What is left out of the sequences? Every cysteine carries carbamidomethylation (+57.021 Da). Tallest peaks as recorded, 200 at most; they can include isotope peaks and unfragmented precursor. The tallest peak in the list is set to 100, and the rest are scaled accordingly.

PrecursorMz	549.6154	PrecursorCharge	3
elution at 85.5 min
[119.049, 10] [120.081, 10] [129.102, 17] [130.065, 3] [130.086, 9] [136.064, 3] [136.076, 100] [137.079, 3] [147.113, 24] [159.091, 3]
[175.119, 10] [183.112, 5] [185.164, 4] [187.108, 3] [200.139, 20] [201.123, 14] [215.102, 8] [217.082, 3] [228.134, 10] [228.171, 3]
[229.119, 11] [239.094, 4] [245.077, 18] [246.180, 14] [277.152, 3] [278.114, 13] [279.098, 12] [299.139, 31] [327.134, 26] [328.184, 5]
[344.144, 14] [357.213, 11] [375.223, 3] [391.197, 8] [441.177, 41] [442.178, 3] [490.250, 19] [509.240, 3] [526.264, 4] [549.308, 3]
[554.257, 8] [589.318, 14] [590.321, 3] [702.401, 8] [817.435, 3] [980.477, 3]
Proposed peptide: YYNIIYDLVDEVK, almost certain
Modified residues: none
Calculated mass: 1645.8239 Da
Share of listed intensity explained: 89%
Backbone bonds with an ion: 10 of 12
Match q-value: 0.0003
Neutral mass: 1645.824 Da
Labelled peaks: 147.113 y(1), 246.180 y(2), 375.223 y(3), 490.250 y(4), 589.318 y(5), 702.401 y(6), 817.435 y(7), 327.134 b(2), 441.177 b(3), 554.257 b(4), 129.102 y(1)-H2O, 130.086 y(1)-NH3, 228.171 y(2)-H2O, 357.213 y(3)-H2O, 299.139 a(2), 526.264 a(4), 187.108 int. VD-CO, 200.139 int. NI-CO, 201.123 int. DL-CO, 215.102 int. VD, 217.082 int. DE-CO, 228.134 int. NI, 229.119 int. DL, 245.077 int. DE, 277.152 int. IY, 278.114 int. YN, 279.098 int. YD, 328.184 int. DLV, 344.144 int. VDE, 391.197 int. YNI, 136.076 imm. Y, 137.079 imm. Y 13C, 442.178 b(3) 13C, 590.321 y(5) 13C

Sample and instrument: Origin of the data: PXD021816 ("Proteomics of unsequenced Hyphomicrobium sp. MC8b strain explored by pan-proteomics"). The sample was sourced from Hyphomicrobium sp. MC8b. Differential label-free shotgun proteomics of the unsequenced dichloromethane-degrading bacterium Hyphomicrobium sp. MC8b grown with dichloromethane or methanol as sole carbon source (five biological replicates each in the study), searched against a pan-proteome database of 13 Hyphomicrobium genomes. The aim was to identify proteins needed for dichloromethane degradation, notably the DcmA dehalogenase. Experimental condition: strain: MC8b; material: cells; medium: mineral minimal medium; time: exponential phase; genome: PRJEB40967. Protease used: trypsin. The spectra were recorded on Q Exactive HF.